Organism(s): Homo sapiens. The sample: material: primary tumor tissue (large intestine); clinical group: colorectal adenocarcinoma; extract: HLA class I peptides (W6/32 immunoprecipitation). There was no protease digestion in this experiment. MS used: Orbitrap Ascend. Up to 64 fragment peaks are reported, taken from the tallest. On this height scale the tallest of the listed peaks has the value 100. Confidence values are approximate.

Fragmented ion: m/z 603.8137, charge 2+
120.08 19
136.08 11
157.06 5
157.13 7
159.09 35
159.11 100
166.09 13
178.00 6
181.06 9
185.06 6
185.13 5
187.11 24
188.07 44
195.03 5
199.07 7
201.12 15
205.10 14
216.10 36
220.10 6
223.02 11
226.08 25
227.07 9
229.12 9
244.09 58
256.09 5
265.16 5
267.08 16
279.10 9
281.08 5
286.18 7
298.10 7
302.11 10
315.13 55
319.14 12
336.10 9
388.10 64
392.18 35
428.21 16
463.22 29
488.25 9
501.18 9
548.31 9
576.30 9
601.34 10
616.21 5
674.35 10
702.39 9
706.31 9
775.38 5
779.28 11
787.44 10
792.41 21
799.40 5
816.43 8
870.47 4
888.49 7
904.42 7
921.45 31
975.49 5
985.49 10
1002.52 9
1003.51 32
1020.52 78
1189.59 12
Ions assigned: a2 at 159.11 | y8 at 1020.52 | immonium W at 159.09 | y7 at 921.45 | b2 at 187.11 | y6 at 792.41 | y1 at 205.10 | y2 at 319.14 | b7 at 787.44 | b9-NH3 at 985.49 | b6 at 674.35 | y2-NH3 at 302.11 | int(VEKM) at 488.25 | b8 at 888.49 | y7-NH3 at 904.42 | b3 at 286.18 | y6-NH3 at 775.38 | b8-H2O at 870.47
Call: SVVEKMLTNW
Chance of being right: 99%
PTMs: none
Formula: C54H87N13O16S
Calculated monoisotopic mass: 1205.6114 Da
Mass error: +1.2 ppm
From protein: Plexin-D1 (PLXND1, Q9Y4D7)
Observed mass: 1205.613 Da